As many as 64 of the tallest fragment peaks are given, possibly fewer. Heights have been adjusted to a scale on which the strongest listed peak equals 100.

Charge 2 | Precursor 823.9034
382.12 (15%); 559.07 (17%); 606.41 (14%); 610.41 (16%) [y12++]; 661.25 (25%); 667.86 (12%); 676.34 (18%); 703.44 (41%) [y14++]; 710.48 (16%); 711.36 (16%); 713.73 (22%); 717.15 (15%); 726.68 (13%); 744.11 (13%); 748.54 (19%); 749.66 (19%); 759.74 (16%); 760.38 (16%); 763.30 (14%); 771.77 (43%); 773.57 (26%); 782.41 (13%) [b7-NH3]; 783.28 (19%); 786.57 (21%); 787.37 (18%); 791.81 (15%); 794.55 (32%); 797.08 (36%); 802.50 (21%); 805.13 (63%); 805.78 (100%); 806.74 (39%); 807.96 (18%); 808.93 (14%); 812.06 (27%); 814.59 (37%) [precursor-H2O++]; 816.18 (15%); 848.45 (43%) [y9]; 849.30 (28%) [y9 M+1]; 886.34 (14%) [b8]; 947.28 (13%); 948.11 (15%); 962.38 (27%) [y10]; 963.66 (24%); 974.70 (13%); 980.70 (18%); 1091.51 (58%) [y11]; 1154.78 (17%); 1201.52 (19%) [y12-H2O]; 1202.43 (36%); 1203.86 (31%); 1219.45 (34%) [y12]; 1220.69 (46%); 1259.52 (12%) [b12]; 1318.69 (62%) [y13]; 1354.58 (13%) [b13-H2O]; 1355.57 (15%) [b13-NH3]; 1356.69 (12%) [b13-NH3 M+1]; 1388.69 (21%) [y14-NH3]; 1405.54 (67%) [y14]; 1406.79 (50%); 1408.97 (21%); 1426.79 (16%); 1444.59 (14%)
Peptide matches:
- LQSVQENSNGSDIAGK, 99%
Modified residues: none
Molecular formula: C66H111N21O28
Calculated mass: 1645.7907 Da
Error: +0.9 ppm
Share of listed intensity explained: 33%
Bond coverage: 8 of 15
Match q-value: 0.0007
Source protein: Sucrose-phosphate synthase (KP509_18G044300, A0A8T2SQR9)
Residues: 757-772
Neutral mass: 1645.792 Da

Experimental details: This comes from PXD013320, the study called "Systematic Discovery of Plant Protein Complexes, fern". The sample under study is from Ceratopteris richardii. Experimental condition: run type: fraction series; material: frond extract; extract: native extract, size exclusion chromatography. The enzyme used for digestion was trypsin. Spectra were acquired on Orbitrap Fusion. Low-resolution MS/MS; allow 0.5 m/z on fragment masses.